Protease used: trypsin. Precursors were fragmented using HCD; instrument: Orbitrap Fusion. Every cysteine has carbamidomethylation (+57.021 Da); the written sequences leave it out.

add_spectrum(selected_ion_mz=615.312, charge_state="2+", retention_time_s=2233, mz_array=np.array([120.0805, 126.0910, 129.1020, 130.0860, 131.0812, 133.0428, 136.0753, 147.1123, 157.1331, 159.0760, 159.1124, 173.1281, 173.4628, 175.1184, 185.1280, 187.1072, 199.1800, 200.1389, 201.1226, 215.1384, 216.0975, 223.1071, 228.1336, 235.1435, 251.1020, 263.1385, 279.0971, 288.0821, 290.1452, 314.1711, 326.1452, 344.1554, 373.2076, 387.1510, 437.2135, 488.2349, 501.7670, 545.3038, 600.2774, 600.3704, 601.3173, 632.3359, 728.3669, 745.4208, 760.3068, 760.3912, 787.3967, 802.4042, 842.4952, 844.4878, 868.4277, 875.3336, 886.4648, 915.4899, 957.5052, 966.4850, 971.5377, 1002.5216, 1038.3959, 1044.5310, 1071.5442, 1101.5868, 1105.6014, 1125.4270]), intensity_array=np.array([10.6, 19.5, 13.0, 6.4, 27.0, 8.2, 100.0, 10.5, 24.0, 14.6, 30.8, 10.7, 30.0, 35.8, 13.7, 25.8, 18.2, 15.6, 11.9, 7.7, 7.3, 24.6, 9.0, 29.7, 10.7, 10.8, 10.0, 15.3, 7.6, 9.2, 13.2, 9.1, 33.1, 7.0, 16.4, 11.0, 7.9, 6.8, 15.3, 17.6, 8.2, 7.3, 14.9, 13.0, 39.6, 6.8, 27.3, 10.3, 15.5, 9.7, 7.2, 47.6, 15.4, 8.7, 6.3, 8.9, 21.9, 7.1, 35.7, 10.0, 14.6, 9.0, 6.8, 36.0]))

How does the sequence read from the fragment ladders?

Given a precursor m/z of 615.312 and a charge of 2+, the neutral mass equals 1228.609 Da.

y series, read from the C-terminus, starting from water plus a proton (19.018):
y1 147.1123: +128.0945 = K
y3 373.2076: +226.0953 = a gap that fits E + P (order open)
y4 488.2349: +115.0273 = D
y5 601.3173: +113.0824 = L/I
y6 787.3967: +186.0794 = W
y7 886.4648: +99.0681 = V
y8 957.5052: +71.0404 = A
y? 1071.5442: +114.0390 = perhaps N, or G + G
Step from the last y ion to MH+: 158.07 = a gap that fits A + S, or G + T (order open)

b fragments, read from the N-terminus, starting with one proton (1.007):
b2 159.0760: +158.0687 = a gap that fits A + S, or G + T (order open)
b3 216.0975: +57.0215 = G
b? 344.1554: +128.0579 = a gap that fits Q, or A + G (order open)

Across the two ladders, b 216.0975 to the complement of y 957.5052: 57.02 = G

Combined: [158.0687]GGAVWLD[226.0953]K. These steps give only the mass of each gap. L stands for leucine or isoleucine, which have the same mass.

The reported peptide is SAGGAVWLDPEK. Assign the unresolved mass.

158.0687 = SA (calculated 158.069)
226.0953 = PE (calculated 226.095)
Whole peptide: calculated 1228.609 Da, measured 1228.609.

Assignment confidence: 99%
Identified fragments: y1-H2O 129.1020 | y1-NH3 130.0860 | a2 131.0812 | y1 147.1123 | b2 159.0760 | b3 216.0975 | b5-H2O 326.1452 | b5 344.1554 | y3 373.2076 | y4 488.2349 | y5 601.3173 | y6 787.3967 | y7 886.4648 | y8 957.5052 | y10 1071.5442